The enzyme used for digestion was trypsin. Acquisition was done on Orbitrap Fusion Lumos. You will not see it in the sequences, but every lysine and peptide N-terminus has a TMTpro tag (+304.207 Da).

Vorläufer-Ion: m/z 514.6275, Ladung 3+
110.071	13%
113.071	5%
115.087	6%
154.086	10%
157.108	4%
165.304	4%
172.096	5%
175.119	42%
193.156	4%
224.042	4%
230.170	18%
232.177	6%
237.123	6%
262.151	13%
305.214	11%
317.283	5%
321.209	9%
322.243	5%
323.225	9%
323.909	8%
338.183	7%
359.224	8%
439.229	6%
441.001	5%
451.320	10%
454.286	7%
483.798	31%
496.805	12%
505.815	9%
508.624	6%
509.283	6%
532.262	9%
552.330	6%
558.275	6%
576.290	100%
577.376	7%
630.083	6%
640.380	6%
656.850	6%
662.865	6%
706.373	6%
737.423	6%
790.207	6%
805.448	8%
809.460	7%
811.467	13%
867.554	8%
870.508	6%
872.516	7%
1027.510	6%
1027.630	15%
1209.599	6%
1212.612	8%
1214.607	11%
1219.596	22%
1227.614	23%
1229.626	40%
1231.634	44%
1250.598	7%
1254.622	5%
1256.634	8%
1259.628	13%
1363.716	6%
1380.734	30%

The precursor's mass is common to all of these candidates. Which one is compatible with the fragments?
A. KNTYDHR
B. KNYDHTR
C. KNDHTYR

KNDHTYR, labeled C.

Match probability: 90%
Fragment assignments: 175.119 [y1] | 338.183 [y2] | 439.229 [y3] | 576.290 [y4] | 483.798 [b3++] | 552.330 [b4++] | 157.108 [y1-H2O] | 558.275 [y4-H2O] | 508.624 [precursor-H2O+++] | 110.071 [imm(H)] | 305.214 [intact tag]